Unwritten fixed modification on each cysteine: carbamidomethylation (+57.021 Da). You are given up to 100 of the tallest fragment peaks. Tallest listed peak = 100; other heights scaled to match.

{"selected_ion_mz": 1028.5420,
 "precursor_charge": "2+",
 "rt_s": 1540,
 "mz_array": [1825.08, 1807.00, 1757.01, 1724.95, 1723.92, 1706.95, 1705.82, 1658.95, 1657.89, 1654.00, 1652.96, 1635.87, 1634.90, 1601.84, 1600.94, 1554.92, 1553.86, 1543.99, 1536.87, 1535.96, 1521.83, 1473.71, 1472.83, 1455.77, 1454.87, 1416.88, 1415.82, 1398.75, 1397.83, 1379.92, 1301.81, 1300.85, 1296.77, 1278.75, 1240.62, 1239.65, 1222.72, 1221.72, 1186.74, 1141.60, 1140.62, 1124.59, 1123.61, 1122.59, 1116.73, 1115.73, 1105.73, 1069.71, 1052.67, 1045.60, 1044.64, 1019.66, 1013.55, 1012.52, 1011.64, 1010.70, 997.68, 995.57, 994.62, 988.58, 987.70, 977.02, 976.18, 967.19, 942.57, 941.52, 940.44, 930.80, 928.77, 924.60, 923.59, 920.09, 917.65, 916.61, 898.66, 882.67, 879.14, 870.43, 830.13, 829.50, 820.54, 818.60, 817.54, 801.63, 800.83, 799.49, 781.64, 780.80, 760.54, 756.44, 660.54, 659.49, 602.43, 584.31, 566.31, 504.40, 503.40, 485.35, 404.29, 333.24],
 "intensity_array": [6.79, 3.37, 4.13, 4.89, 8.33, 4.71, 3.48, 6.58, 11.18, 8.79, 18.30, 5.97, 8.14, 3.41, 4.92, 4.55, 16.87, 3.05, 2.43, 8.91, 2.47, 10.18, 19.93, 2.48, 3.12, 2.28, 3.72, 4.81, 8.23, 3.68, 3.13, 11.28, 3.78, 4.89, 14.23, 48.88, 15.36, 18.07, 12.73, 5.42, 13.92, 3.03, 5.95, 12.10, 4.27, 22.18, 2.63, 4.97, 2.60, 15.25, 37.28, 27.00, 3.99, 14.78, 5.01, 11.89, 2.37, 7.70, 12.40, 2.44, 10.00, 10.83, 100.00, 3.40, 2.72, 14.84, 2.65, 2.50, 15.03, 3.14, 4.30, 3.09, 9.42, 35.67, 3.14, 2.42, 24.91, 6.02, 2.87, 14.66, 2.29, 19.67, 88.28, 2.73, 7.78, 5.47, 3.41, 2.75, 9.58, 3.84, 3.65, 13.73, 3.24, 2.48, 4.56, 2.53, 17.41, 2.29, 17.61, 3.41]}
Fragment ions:
y3: 333.24
y4: 404.29
y5: 503.40
y6: 602.43
y7: 659.49
y8: 760.54
y9: 817.54
y10: 916.61
y11: 987.70
y12: 1044.64
y13: 1115.73
y14: 1186.74
y15: 1300.85
y16: 1415.82
y17: 1472.83
y18: 1543.99
y19: 1600.94
y20: 1657.89
y20²⁺: 829.50
y21: 1757.01
y21²⁺: 879.14
y22²⁺: 928.77
b9: 756.44
b10: 870.43
b11: 941.52
b12: 1012.52
b13: 1069.71
b14: 1140.62
b15: 1239.65
b16: 1296.77
b17: 1397.83
b19: 1553.86
b20: 1652.96
b21: 1723.92
b22: 1825.08
y9-H2O: 799.49
y10-H2O: 898.66
b7-H2O: 566.31
b11-H2O: 923.59
b12-H2O: 994.62
b13-NH3: 1052.67
b14-H2O: 1122.59
b15-H2O: 1221.72
b16-H2O: 1278.75
b17-H2O: 1379.92
b19-H2O: 1535.96
b20-H2O: 1634.90
b21-NH3: 1706.95
b22-H2O: 1807.00
prec-H2O²⁺: 1019.66
y5 iso1: 504.40
y7 iso1: 660.54
y9 iso1: 818.60
y10 iso1: 917.65
b11 iso1: 942.57
y11 iso1: 988.58
b12 iso1: 1013.55
y12 iso1: 1045.60
y13 iso1: 1116.73
b14 iso1: 1141.60
b15 iso1: 1240.62
y15 iso1: 1301.81
y16 iso1: 1416.88
y17 iso1: 1473.71
b19 iso1: 1554.92
y19 iso1: 1601.84
b20 iso1: 1654.00
y20 iso1: 1658.95
b21 iso1: 1724.95
Likeliest peptide: TVVVGGAGDNAAGAVGTGVVATGR, 99%
Elemental formula: C85H146N28O31
Mass error: -0.7 ppm
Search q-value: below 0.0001
Precursor neutral mass: 2055.069 Da
Order not shown by the fragments: T1-V2, G23-R24

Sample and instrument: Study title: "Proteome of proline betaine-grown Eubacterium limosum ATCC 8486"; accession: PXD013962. The sample was obtained from Eubacterium limosum. The sample: strain: ATCC 8486; material: cells; medium: defined medium with 50 mM proline betaine; treatment: growth substrate proline betaine. The protease here was trypsin. Acquisition instrument: Orbitrap Fusion. MS2 resolution: low (0.5 m/z tolerance).